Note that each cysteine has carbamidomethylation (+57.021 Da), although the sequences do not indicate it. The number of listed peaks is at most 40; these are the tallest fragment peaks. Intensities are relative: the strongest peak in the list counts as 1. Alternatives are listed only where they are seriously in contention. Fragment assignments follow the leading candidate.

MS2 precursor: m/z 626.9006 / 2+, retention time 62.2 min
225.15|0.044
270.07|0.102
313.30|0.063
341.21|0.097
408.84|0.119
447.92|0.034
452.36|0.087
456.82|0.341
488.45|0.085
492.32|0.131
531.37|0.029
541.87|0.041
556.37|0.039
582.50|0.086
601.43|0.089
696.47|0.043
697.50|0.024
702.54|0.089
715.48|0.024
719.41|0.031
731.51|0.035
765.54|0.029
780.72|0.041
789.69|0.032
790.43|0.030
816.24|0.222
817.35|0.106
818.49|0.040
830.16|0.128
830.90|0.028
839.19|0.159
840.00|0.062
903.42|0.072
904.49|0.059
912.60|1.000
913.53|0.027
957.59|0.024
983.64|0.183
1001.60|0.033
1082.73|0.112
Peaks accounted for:
y4+	488.45
y5+	601.43
y6+	702.54
y8+	912.60
y8++	456.82
y9+	983.64
y9++	492.32
y10+	1082.73
y10++	541.87
b3+	270.07
b4+	341.21
b8+	765.54
y8-H2O++	447.92
a4+	313.30
y8+ 13C	913.53
Peptide: VAVAPLTITLVR - confident, 99%
Mods: none
Chemical formula: C58H105N15O15
Monoisotopic mass: 1251.7915 Da
Precursor error: -3.8 ppm
Bonds covered: 6 of 11
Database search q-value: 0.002
Neutral mass: 1251.787 Da
Cleavage: one end was not made by the enzyme

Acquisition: The study covers Mus musculus and Rattus norvegicus. Experimental condition: method: Orbitrap Elite, nanoLC-MS/MS, CID top-10, positive; genotype: wild type; treatment: affinity purification with anti-GluA1-4 antibody mix. The peptides come from proteins digested with trypsin. These are CID spectra. The fragment scans are low resolution (about ±0.5 m/z).